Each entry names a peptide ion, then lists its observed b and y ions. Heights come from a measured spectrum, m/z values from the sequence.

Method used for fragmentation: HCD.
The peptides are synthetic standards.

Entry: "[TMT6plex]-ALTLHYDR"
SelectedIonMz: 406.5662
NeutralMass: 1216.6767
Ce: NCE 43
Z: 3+
productMz: [175.119,290.146,295.638,301.207,414.291,453.209,515.339,590.268,628.423,703.352]
ab: [740,130,140,1000,640,330,280,90,20,20]
ion: ["y1","y2","y4(2+)","b1","b2","y3","b3","y4","b4","y5"]

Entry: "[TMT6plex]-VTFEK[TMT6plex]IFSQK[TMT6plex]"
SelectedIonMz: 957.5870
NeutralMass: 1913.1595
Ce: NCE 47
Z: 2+
productMz: [329.239,376.276,430.286,504.334,577.355,591.366,706.397,738.435,851.519,1063.655]
ab: [1000,670,750,150,330,280,650,240,140,280]
ion: ["b1","y1","b2","y2","b3","y3","b4","y4","y5","b5"]

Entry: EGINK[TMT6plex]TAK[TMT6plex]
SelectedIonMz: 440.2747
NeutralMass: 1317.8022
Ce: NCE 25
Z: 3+
productMz: [187.071,224.160,274.684,300.155,376.276,386.232,414.198,436.756,447.313,453.313,510.334,548.361,566.876,595.387]
ab: [140,20,40,40,910,80,20,40,840,450,1000,930,80,60]
ion: ["b2","y2(2+)","y3(2+)","b3","y1","b5(2+)","b4","b6(2+)","y2","y4(2+)","y5(2+)","y3","y6(2+)","y7(2+)"]

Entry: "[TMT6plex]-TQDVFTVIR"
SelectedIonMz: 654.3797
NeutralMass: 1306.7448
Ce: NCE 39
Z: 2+
productMz: [175.119,288.203,331.218,387.271,459.276,488.319,574.303,635.388,673.372,734.456,820.440,849.483,921.488,977.541,1020.556,1133.640]
ab: [1000,110,200,60,90,50,640,80,340,410,180,60,210,100,100,80]
ion: ["y1","y2","b1","y3","b2","y4","b3","y5","b4","y6","b5","y7","b6","y8","b7","b8"]

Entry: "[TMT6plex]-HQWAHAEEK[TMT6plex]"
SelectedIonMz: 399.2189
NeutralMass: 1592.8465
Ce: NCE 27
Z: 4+
productMz: [184.118,248.147,297.159,320.838,341.187,363.852,367.229,376.276,376.706,406.867,421.732,445.235,457.251,495.288,505.318,545.275,550.290,634.361,705.398,752.404]
ab: [370,110,320,150,160,300,660,1000,190,130,280,820,300,150,890,180,450,290,160,270]
ion: ["b1(2+)","b2(2+)","b5(3+)","b6(3+)","b3(2+)","b7(3+)","b1","y1","b4(2+)","b8(3+)","y5(2+)","b5(2+)","y6(2+)","b2","y2","b7(2+)","y7(2+)","y3","y4","b4"]

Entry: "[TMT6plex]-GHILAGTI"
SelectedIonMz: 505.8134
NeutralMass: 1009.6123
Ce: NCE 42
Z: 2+
productMz: [132.102,233.150,287.192,325.713,361.232,424.251,537.335,650.419,721.456,778.477]
ab: [60,50,70,50,20,1000,360,90,30,20]
ion: ["y1","y2","b1","b4(2+)","b5(2+)","b2","b3","b4","b5","b6"]

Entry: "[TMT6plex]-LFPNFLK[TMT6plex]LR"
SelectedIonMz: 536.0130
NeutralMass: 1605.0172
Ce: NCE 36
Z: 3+
productMz: [175.119,343.254,490.323,558.858,632.392,659.918,701.418,716.460,848.487,1116.709]
ab: [889,556,1000,889,889,667,556,444,222,333]
ion: ["y1","b1","b2","y7(2+)","y8(2+)","b7(2+)","b4","b8(2+)","b5","y7"]

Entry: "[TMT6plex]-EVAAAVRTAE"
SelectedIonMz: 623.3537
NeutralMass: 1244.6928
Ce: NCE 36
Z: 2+
productMz: [148.060,219.098,320.145,359.213,458.281,463.785,476.246,514.309,529.318,549.827,575.315,600.355,646.352,671.393,717.389,770.461,788.426,887.495]
ab: [120,150,50,840,320,650,60,200,330,490,50,680,70,1000,210,310,490,610]
ion: ["y1","y2","y3","b1","b2","b7(2+)","y4","b8(2+)","b3","b9(2+)","y5","b4","y6","b5","y7","b6","y8","y9"]

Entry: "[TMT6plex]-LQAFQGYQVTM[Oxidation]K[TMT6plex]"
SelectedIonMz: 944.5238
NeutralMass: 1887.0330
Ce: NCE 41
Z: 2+
productMz: [343.254,376.276,471.313,523.311,542.350,624.359,689.418,723.427,817.477,874.498,1037.562,1165.620,1264.689,1365.736]
ab: [720,360,1000,30,650,30,400,10,290,280,160,150,40,10]
ion: ["b1","y1","b2","y2","b3","y3","b4","y4","b5","b6","b7","b8","b9","b10"]